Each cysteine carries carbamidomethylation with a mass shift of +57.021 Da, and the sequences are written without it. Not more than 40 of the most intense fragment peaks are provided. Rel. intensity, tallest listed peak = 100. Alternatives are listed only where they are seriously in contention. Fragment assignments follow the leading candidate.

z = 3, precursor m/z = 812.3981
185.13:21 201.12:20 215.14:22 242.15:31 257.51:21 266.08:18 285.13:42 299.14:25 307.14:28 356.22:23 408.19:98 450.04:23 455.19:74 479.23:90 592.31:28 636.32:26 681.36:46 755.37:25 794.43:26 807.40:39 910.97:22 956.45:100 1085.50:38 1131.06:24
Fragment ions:
307.14	y2 +CK
408.19	y3 +T
479.23	y4 +A
592.31	y5 +L
755.37	y6 +Y
956.45	y8 +SN
1085.50	y9 +E
455.19	b3 +YYQ
681.36	b5 +LL
299.14	a2
185.13	internal-LA
242.15	internal-QL
356.22	internal-LIE
Candidate: YYQLLIELADQESNYLATCK - 0.90
Mods: only the fixed ones
Molecular formula: C109H167N25O36S
Calculated mass: 2434.1726 Da
Precursor error: -0.1 ppm
Share of listed intensity explained: 69%
Cleavages seen: 9 of 19
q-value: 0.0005

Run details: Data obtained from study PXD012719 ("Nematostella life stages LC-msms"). The biological material was derived from Nematostella vectensis. The peptides come from proteins digested with trypsin. The instrument in this experiment was Q Exactive. These are deconvoluted peaks, so an ion of higher charge, the precursor included, can appear at its 1+ m/z.